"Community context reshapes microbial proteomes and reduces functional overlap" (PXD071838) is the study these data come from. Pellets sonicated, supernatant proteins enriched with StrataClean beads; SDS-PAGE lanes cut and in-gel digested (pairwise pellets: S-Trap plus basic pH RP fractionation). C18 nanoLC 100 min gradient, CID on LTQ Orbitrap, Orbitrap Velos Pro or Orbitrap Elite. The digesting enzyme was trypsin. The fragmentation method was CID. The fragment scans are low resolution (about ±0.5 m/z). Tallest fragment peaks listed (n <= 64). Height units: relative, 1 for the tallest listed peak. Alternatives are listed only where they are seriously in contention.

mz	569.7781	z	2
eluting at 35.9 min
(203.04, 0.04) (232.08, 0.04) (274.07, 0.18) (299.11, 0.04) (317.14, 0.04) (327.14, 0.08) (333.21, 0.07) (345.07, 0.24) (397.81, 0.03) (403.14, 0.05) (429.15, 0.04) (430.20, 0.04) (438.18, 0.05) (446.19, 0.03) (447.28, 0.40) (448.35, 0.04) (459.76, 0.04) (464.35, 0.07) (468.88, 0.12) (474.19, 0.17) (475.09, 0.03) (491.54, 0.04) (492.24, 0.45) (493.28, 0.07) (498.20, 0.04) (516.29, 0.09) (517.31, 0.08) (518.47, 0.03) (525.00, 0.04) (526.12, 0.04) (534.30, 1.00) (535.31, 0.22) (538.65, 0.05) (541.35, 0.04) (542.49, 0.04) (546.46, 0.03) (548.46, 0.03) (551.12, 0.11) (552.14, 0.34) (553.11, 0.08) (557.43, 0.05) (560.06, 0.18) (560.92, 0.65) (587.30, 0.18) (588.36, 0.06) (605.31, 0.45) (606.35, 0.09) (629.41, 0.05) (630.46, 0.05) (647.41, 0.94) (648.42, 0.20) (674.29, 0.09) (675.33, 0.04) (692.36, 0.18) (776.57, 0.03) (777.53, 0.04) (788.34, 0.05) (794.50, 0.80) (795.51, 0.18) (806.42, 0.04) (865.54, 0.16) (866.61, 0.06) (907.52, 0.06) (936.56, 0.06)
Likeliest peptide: SDAAFLSNTGR
Estimated probability: 0.99
Other contenders: none
Elemental formula: C47H75N15O18 | Matched intensity: 82% | Cleavages seen: 8 of 10 | Protein's organism: Butyrivibrio fibrisolvens | Neutral mass: 1137.542 Da
Fragment annotation:
203.04: b2
232.08: y2
274.07: b3
317.14: a4
327.14: b4-H2O
333.21: y3
345.07: b4
397.81: y7++
447.28: y4
448.35: y4 13C
468.88: y9++
474.19: b5-H2O
475.09: b5-H2O 13C
492.24: b5
493.28: b5 13C
516.29: y5-H2O
534.30: y5
535.31: y5 13C
560.92: precursor-H2O++
587.30: b6-H2O
588.36: b6-H2O 13C
605.31: b6
606.35: b6 13C
629.41: y6-H2O
647.41: y6
648.42: y6 13C
674.29: b7-H2O
675.33: b7-H2O 13C
692.36: b7
788.34: b8-H2O
794.50: y7
795.51: y7 13C
806.42: b8
865.54: y8
866.61: y8 13C
907.52: b9
936.56: y9